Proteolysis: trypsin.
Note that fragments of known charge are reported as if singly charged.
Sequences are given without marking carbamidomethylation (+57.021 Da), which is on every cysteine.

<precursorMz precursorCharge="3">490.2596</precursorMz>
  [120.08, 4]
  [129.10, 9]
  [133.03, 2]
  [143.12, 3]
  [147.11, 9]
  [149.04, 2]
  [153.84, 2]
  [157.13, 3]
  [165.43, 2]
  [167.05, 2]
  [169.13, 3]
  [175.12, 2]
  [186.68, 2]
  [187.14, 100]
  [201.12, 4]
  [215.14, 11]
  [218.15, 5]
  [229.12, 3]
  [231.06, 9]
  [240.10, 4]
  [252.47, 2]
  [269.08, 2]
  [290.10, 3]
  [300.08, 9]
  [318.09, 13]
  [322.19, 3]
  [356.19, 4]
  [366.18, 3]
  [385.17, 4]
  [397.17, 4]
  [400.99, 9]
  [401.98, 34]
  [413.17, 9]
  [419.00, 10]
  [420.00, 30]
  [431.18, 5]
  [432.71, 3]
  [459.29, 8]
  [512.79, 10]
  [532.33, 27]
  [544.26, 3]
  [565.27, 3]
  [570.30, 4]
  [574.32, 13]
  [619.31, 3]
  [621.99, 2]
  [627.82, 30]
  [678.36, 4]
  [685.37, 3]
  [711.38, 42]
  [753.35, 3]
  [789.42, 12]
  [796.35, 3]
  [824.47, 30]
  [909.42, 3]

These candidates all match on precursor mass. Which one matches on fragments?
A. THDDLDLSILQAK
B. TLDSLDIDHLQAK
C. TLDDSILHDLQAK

Best fit: C

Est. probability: 0.99
Peak annotations:
147.11 y1
218.15 y2
459.29 y4
574.32 y5
711.38 y6
356.19 y6 2+
824.47 y7
512.79 y9 2+
570.30 y10 2+
627.82 y11 2+
215.14 b2
129.10 y1-H2O
201.12 y2-NH3
619.31 y11-NH3 2+
187.14 a2
229.12 internal LD
231.06 internal DD
300.08 internal DDS-H2O
318.09 internal DDS
366.18 internal LHD
431.18 internal LDDS